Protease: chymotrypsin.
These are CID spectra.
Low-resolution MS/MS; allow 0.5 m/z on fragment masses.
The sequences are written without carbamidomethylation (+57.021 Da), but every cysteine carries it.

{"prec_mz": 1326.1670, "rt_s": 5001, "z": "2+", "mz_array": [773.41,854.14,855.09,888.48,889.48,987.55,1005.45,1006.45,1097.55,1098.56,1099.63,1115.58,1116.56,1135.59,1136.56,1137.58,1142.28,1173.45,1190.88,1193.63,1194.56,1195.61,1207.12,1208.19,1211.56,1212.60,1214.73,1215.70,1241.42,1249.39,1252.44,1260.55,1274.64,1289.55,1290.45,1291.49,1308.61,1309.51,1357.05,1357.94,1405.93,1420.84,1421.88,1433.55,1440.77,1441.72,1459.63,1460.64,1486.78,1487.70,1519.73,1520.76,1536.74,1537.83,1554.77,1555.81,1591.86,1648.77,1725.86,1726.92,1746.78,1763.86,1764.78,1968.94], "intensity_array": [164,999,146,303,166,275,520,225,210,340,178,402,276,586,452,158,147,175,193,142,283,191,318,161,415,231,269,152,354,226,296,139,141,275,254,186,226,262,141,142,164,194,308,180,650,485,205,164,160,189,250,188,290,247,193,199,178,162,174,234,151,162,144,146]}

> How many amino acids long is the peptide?
It contains 26 residues.

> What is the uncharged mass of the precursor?
2650.319 Da, which is the difference m/z − 1.00728 multiplied by 2.

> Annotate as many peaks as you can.
773.41: y7
888.48: y8 +D
987.55: y9 +V
1115.58: y10 +Q
1214.73: y11 +V
1440.77: y13 +PE
1554.77: y14 +N
1725.86: y16 +GN
1190.88: y23++
1241.42: y24++ +T
1097.55: b12
1211.56: b13 +N
1308.61: b14 +P
1536.74: b16 +EV
1763.86: b18 +QV
1193.63: b13-H2O
1194.56: b13-NH3
1519.73: b16-NH3
1746.78: b18-NH3
889.48: y8 iso1
1116.56: y10 iso1
1195.61: b13-NH3 iso1
1212.60: b13 iso1
1215.70: y11 iso1
1441.72: y13 iso1
1520.76: b16-NH3 iso1
1555.81: y14 iso1
1764.78: b18 iso1

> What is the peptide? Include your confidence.
AVTGNGLANQGNNPEVQVDTSKPDIL
P(correct): 99%

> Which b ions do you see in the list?
b12, b13, b14, b16 and b18.

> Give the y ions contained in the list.
y7, y8, y9, y10, y11, y13, y14, y16, y23 and y24.

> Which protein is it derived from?
Glypican-4 (GPC4, O75487), residues 435 to 460.

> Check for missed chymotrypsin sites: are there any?
1 missed: after L7.